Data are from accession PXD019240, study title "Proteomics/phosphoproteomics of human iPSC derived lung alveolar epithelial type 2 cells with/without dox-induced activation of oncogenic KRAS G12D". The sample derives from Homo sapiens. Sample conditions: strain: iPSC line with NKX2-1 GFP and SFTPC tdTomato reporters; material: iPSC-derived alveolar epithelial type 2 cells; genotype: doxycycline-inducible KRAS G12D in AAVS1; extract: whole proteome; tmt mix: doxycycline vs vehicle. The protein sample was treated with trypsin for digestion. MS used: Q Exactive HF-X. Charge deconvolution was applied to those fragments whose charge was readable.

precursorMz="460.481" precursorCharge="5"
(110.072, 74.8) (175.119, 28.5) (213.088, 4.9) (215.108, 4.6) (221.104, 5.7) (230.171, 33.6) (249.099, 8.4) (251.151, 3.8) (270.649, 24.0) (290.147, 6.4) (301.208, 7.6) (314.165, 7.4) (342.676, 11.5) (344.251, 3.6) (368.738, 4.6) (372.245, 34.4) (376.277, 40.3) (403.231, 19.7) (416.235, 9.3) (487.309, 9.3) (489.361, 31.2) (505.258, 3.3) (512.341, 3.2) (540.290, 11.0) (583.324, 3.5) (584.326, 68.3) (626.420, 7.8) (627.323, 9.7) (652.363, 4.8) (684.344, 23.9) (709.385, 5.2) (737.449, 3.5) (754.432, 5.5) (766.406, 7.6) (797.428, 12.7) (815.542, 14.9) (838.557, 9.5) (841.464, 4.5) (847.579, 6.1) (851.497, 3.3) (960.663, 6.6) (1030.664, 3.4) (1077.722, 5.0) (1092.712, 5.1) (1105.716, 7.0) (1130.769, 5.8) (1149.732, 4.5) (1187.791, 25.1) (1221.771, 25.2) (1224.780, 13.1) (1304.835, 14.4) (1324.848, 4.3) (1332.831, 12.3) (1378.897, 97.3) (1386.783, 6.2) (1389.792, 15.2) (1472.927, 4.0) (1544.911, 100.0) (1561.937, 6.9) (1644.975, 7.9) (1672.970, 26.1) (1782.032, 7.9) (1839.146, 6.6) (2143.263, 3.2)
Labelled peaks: y1+ +K(tmt) = 376.277 | y2+ +L = 489.361 | y3+ +H = 626.420 | b3+ +(tmt)-K(tmt)LD = 815.542 | b5+ +C(cam)K(tmt) = 1332.831 | b7+ +PD = 1544.911 | b8+ +Q = 1672.970 | y4-NH3+ = 737.449 | y5-H2O+ = 851.497 | a5+ = 1304.835 | a8+ = 1644.975 | imm. H = 110.072 | intact tag = 230.171
Call: (tmt)-K(tmt)LDC(cam)K(tmt)PDQHLK(tmt)
Estimated confidence: almost certain, 99%
Molecular formula: C91[13C]16H180N22[15N]4O26S
Theoretical neutral mass: 2297.3701 Da
Matched intensity: 37%
From protein: Zinc finger FYVE domain-containing protein 1 (ZFYVE1, Q9HBF4)
Location: 171-181
Protein's organism: Homo sapiens
Residues the ladder does not order: K1-D3, C4-K5, P6-D7